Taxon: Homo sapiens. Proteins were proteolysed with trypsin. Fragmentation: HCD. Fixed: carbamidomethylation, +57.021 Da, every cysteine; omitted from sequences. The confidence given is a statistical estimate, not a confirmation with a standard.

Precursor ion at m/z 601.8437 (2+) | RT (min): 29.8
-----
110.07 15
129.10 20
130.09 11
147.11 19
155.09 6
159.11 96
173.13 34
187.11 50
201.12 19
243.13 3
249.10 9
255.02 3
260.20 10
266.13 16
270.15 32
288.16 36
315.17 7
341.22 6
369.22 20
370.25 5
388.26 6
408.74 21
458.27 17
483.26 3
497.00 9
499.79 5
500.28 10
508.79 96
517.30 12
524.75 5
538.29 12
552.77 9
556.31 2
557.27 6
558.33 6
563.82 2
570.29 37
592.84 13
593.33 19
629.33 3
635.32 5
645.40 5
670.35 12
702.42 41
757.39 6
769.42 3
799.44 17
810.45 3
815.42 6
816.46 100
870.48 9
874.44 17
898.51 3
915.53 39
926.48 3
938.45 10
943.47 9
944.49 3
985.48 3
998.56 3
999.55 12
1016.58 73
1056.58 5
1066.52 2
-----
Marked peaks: 147.11 is y1, 260.20 is y2, 388.26 is y3, 517.30 is y4, 645.40 is y5, 702.42 is y6, 816.46 is y7, 408.74 is y7^2+, 915.53 is y8, 458.27 is y8^2+, 1016.58 is y9, 508.79 is y9^2+, 558.33 is y10^2+, 187.11 is b2, 288.16 is b3, 815.42 is b8, 1056.58 is b10, 129.10 is y1-18, 130.09 is y1-17, 370.25 is y3-18, 799.44 is y7-17, 898.51 is y8-17, 998.56 is y9-18, 999.55 is y9-17, 499.79 is y9-18^2+, 500.28 is y9-17^2+, 270.15 is b3-18, 369.22 is b4-18, 483.26 is b5-18, 159.11 is a2, 592.84 is precursor-18^2+, 593.33 is precursor-17^2+, 173.13 is internal VT-28, 201.12 is internal VT, 315.17 is internal TVN
Peptide: SVTVNGKEQLK
Confidence: near certain
Close rivals: nothing close
Molecular formula: C51H91N15O18 | Calculated mass: 1201.6667 Da | Precursor error: +5.1 ppm | Explained intensity: 79% | Bonds covered: 10 of 10 | From protein: DnaJ homolog subfamily B member 8 (DNAJB8, Q8NHS0) | Location: 217-227 | Neutral mass: 1201.673 Da